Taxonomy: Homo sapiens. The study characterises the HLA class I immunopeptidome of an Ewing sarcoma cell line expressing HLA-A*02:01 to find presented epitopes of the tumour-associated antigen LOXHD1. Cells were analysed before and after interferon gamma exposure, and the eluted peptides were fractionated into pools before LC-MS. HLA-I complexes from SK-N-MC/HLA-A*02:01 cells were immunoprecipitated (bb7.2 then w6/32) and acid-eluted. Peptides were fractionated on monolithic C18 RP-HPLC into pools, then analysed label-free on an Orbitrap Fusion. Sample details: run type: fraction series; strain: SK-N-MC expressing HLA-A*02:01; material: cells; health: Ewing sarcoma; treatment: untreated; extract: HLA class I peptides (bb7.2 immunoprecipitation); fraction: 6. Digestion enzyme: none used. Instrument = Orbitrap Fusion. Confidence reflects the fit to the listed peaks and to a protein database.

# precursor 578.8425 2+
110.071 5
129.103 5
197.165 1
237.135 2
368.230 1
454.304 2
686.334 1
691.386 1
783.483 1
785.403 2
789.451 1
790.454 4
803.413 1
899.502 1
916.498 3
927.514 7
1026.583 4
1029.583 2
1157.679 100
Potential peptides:
1. KLLGYDVHVL (tentative, 60%)
Matched peaks: imm. H 110.071, y3+ 368.230, b7+ 789.451